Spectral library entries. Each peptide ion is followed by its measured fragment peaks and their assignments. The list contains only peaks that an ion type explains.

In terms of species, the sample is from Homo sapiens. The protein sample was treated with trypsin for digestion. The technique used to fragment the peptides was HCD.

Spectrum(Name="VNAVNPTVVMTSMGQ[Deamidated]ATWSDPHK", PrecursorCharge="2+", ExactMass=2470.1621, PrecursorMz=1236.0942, peaks=[(186.0884, 72, "int. NA"), (199.1082, 95, "int. PT"), (212.1031, 114, "int. NP"), (214.1190, 437, "b2"), (235.1193, 189, "int. PH"), (280.1667, 90, "int. PTV-H2O"), (284.1718, 96, "y2"), (285.1560, 999, "b3"), (295.1408, 141, "int. NPT-H2O"), (298.1770, 88, "int. PTV"), (313.1523, 68, "int. NPT"), (356.2297, 130, "a4"), (363.2145, 90, "y3-H2O"), (381.2248, 619, "y3"), (384.2259, 190, "b4"), (397.2437, 127, "int. PTVV"), (399.2000, 137, "int. NAVN"), (481.2411, 116, "b5-NH3"), (498.2687, 156, "b5"), (583.2798, 113, "y5"), (769.3619, 119, "y6"), (795.4388, 83, "b8"), (870.4064, 118, "y7"), (941.4478, 146, "y8"), (1127.5134, 209, "y10"), (1258.5532, 132, "y11"), (1345.5892, 215, "y12"), (1446.6307, 262, "y13"), (1577.6780, 359, "y14"), (1676.7457, 434, "y15"), (1775.8278, 83, "y16"), (1973.9210, 310, "y18")])
Assignment confidence: firm, 99%

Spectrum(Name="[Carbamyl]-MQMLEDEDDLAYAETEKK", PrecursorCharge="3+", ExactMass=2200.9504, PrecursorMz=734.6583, peaks=[(101.0711, 82, "Imm-Q"), (102.0552, 167, "Imm-E"), (104.0530, 999, "Imm-M"), (129.1021, 605, "y1-H2O"), (130.0862, 141, "y1-NH3"), (136.0755, 943, "Imm-Y"), (147.0583, 283, "a1"), (147.1126, 229, "y1"), (157.1332, 162, "int. LA-CO"), (185.1284, 122, "int. LA"), (201.0869, 83, "int. AE"), (207.1128, 163, "int. AY-CO"), (215.1385, 145, "int. LE-CO"), (217.0803, 81, "int. ED-CO"), (227.0653, 99, "int. ED-H2O"), (235.1071, 151, "int. AY"), (240.1340, 162, "int. EK-H2O"), (243.1336, 179, "int. LE"), (245.0764, 236, "int. ED"), (258.1445, 88, "int. EK"), (260.1057, 669, "int. QM"), (275.2072, 370, "y2"), (286.0851, 125, "b2-NH3"), (303.1096, 74, "b2"), (360.1025, 117, "int. DED"), (386.2366, 76, "y3-H2O"), (404.2469, 75, "y3"), (434.1523, 476, "b3"), (475.1291, 110, "int. DEDD"), (505.2969, 265, "y4"), (547.2361, 153, "b4"), (634.3401, 211, "y5"), (676.2795, 117, "b5"), (705.3766, 565, "y6"), (791.3061, 81, "b6"), (868.4390, 656, "y7"), (939.4782, 519, "y8"), (1052.5656, 129, "y9"), (1150.4030, 139, "b9"), (1167.5886, 107, "y10"), (1282.6191, 106, "y11")])
Assignment confidence: firm, 99%

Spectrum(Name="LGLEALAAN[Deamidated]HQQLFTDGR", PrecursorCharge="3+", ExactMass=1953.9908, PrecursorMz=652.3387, peaks=[(101.0713, 218, "Imm-Q"), (102.0555, 127, "Imm-E"), (110.0717, 187, "Imm-H"), (120.0811, 999, "Imm-F"), (143.1179, 237, "a2"), (157.1335, 143, "int. AL-CO"), (171.1131, 480, "b2"), (185.1284, 219, "int. AL"), (201.0870, 133, "int. EA"), (215.1386, 223, "int. LE-CO"), (216.0978, 247, "y4-NH3^2"), (232.1404, 804, "y2"), (243.1343, 328, "int. LE"), (258.1085, 99, "int. AAN[Deamidated]"), (284.1970, 230, "b3"), (300.1555, 153, "int. GLE"), (314.1717, 200, "int. LEA"), (347.1689, 185, "y3"), (371.1930, 249, "int. GLEA"), (413.2382, 99, "b4"), (448.2145, 218, "y4"), (484.2762, 201, "b5"), (551.2785, 292, "y9^2"), (560.2992, 124, "b11^2"), (595.2842, 245, "y5"), (599.7819, 126, "y10-H2O^2"), (608.7871, 254, "y10^2"), (635.3002, 110, "y11-H2O^2"), (644.3036, 317, "y11^2"), (671.3162, 131, "y12-NH3^2"), (679.8262, 627, "y12^2"), (708.3641, 207, "y6"), (727.8578, 101, "y13-NH3^2"), (736.3680, 446, "y13^2"), (771.8875, 380, "y14^2"), (827.4032, 103, "y15-H2O^2"), (827.9009, 130, "y15-NH3^2"), (836.4172, 488, "y7"), (921.4585, 191, "y17^2"), (964.4811, 272, "y8"), (1216.5529, 149, "y10")])
Assignment confidence: firm, 99%

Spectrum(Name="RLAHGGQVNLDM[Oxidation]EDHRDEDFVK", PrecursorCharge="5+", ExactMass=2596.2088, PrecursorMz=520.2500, peaks=[(101.0712, 80, "Imm-Q"), (102.0552, 96, "Imm-E"), (110.0715, 297, "Imm-H"), (120.0809, 293, "Imm-F"), (129.1021, 332, "y1-H2O"), (130.0863, 248, "y1-NH3"), (147.1126, 341, "y1"), (201.1233, 108, "int. LD-CO"), (229.1184, 67, "int. LD"), (239.6475, 179, "b4^2"), (246.1809, 68, "y2"), (268.1595, 77, "b5^2"), (296.6699, 140, "b6^2"), (341.2287, 140, "b3"), (360.6984, 999, "b7^2"), (393.2501, 95, "y3"), (410.2327, 396, "b8^2"), (458.7382, 60, "b9-NH3^2"), (467.2546, 520, "b9^2"), (478.2898, 136, "b4"), (516.8488, 88, "prec-NH3^5"), (517.0480, 116, "prec-NH3^5+i"), (517.2460, 154, "prec-NH3^5+2i"), (523.2570, 266, "y8^2"), (535.3085, 50, "b5"), (572.7980, 82, "b11-NH3^2"), (581.3077, 99, "b11^2"), (581.8126, 107, "b11^2+i"), (592.3335, 84, "b6"), (637.3170, 50, "y5"), (645.2941, 119, "y10^2"), (718.7996, 113, "y11^2"), (744.3235, 100, "y12-CH4SO^2"), (767.3123, 49, "y12-H2O^2"), (776.3246, 142, "y12^2")])
Assignment confidence: firm, 99%